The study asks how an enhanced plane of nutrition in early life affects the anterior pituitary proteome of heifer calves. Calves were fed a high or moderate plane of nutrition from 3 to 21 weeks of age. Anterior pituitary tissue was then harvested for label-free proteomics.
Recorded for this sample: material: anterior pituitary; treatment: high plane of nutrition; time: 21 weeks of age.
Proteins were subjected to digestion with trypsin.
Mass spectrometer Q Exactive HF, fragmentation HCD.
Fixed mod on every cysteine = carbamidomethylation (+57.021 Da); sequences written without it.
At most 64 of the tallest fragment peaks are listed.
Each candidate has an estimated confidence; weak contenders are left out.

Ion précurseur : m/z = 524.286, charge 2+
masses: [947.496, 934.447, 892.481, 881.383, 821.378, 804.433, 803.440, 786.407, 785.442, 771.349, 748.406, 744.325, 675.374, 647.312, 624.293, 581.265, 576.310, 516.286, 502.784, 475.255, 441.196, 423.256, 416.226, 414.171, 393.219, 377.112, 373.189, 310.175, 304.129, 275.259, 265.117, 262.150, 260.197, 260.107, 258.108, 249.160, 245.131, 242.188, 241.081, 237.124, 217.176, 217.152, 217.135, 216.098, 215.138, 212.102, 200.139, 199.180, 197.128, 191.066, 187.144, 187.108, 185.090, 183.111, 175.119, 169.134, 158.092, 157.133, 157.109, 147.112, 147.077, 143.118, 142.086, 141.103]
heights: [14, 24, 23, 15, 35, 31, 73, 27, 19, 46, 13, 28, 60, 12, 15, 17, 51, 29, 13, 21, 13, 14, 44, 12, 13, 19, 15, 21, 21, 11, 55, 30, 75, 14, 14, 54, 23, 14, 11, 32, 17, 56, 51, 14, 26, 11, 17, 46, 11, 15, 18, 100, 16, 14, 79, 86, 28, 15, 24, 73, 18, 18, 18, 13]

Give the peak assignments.
- y_1-H2O, 157.109
- y_1-NH3, 158.092
- y_1, 175.119
- a_2, 217.135
- b_2, 245.131
- y_2, 262.150
- b_3, 373.189
- y_7-H2O++, 393.219
- y_4, 475.255
- y_5, 576.310
- y_6, 675.374
- b_7, 786.407
- y_7, 803.440

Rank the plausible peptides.
LMQVTNVSR
Confidence in the match: 0.99

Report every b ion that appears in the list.
b2, b3 and b7.

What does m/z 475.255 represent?
The peak at m/z 475.255 is assigned to y_4, which represents the last 4 residues (NVSR), charge 1+.